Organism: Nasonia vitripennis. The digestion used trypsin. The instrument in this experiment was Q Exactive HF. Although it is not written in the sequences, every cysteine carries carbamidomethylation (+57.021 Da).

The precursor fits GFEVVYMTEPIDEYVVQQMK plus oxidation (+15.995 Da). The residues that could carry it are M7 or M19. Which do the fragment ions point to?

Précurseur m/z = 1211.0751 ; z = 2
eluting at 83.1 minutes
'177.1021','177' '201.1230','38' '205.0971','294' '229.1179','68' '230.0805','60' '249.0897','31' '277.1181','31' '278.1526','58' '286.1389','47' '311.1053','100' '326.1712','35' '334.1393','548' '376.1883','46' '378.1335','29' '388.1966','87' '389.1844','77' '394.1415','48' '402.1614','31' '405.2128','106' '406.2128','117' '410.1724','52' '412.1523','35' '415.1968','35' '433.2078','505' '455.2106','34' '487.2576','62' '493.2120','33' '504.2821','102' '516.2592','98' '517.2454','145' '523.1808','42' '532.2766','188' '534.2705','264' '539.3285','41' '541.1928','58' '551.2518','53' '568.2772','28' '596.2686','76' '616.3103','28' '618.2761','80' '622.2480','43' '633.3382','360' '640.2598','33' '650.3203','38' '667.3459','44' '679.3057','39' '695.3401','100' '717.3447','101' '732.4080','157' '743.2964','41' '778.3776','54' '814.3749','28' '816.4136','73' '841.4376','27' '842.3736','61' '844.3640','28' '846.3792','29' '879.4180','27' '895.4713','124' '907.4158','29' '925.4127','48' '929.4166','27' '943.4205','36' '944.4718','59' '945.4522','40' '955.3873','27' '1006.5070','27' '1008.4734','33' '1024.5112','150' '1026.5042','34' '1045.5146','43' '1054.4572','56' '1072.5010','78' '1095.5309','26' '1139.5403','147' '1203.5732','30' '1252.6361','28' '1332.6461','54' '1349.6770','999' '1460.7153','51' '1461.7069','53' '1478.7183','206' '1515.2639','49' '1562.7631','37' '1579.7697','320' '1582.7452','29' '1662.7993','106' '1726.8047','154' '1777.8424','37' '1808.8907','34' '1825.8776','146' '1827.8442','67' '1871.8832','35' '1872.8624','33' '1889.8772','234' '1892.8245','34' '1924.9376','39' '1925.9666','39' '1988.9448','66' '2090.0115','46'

The fragment evidence, y5 at 633.3382, y11 at 1349.6770 and y13 at 1579.7697, agrees with M7 but not with M19. The modification is on M7: GFEVVYM[Oxidation]TEPIDEYVVQQMK.

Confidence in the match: confident
Interpreted peaks: a2 177.1021 | EV-28 internal 201.1230 | b2 205.0971 | EV internal 229.1179 | M[Oxidation]T internal 249.0897 | FE internal 277.1181 | y2 278.1526 | YM[Oxidation] internal 311.1053 | PID internal 326.1712 | b3 334.1393 | FEV internal 376.1883 | M[Oxidation]TE internal 378.1335 | y3-17 389.1844 | YM[Oxidation]T-18 internal 394.1415 | a4 405.2128 | y3 406.2128 | VYM[Oxidation] internal 410.1724 | YM[Oxidation]T internal 412.1523 | b4-18 415.1968 | b4 433.2078 | EPID internal 455.2106 | a5 504.2821 | y4-18 516.2592 | y4-17 517.2454 | b5 532.2766 | y4 534.2705 | YM[Oxidation]TE internal 541.1928 | y5-17 616.3103 | PIDEY internal 618.2761 | y5 633.3382 | a6 667.3459 | b6 695.3401 | PIDEYV internal 717.3447 | y6 732.4080 | b7-64 778.3776 | a7 814.3749 | b7 842.3736 | y7 895.4713 | b8-18 925.4127 | b8 943.4205 | y8-18 1006.5070 | b9-64 1008.4734 | y8 1024.5112 | b9-18 1054.4572 | y9 1139.5403 | y11-17 1332.6461 | y11 1349.6770 | y12-18 1460.7153 | y12-18 13C 1461.7069 | y12 1478.7183 | y13 1579.7697 | y14-64 1662.7993 | y14 1726.8047 | y15-64 1825.8776 | y15 1889.8772 | y16-64 1924.9376 | y16 1988.9448